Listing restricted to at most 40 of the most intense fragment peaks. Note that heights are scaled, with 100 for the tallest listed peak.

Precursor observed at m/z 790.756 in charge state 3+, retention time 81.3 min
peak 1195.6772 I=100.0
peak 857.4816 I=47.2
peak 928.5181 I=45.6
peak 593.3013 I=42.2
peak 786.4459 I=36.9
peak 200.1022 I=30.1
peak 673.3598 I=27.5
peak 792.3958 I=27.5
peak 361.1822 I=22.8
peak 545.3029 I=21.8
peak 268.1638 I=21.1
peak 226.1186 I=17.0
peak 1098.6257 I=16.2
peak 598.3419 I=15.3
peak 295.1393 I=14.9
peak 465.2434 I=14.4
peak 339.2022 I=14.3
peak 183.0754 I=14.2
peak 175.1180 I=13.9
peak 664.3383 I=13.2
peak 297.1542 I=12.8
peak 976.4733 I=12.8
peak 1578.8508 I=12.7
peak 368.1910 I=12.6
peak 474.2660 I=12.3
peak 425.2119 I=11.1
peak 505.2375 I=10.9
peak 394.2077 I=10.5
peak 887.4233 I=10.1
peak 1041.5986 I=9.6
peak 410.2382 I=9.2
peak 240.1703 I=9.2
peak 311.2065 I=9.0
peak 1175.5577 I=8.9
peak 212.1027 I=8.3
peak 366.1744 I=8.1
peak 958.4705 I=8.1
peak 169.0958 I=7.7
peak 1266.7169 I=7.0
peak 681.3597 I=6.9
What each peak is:
| m/z | ion |
|---|---|
| 175.1180 | y1 +R |
| 361.1822 | y3 +GE |
| 474.2660 | y4 +L |
| 545.3029 | y5 +A |
| 673.3598 | y6 +Q |
| 786.4459 | y7 +L |
| 857.4816 | y8 +A |
| 928.5181 | y9 +A |
| 1041.5986 | y10 +L |
| 1098.6257 | y11 +G |
| 1195.6772 | y12 +P |
| 598.3419 | y12^2 |
| 1266.7169 | y13 +A |
| 1578.8508 | y17 |
| 200.1022 | b2 +AQ |
| 297.1542 | b3 +P |
| 368.1910 | b4 +A |
| 425.2119 | b5 +G |
| 593.3013 | b7 +PA |
| 664.3383 | b8 +A |
| 792.3958 | b9 +Q |
| 183.0754 | b2-17 |
| 505.2375 | b6-17 |
| 169.0958 | internal PA |
| 212.1027 | internal PGG |
| 226.1186 | internal QP |
| 268.1638 | internal PGL |
| 339.2022 | internal APGL |
| 394.2077 | internal PAGPA |
| 410.2382 | internal PGLAA |
| 465.2434 | internal PAAQP |
ID: AQPAGPAAQPGGTAPGLAALQALGER
Conf.: almost certain
Chemical formula: C102H168N32O33; Monoisotopic mass: 2369.2452 Da; Intensity explained: 88%; Order not shown by the fragments: A1-Q2, P6-A7, P10-T13, G24-E25

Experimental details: Species in the dataset: Bos taurus and Mus musculus. Proteolysis was carried out with trypsin. The instrument was Q Exactive HF, and the fragmentation method was HCD.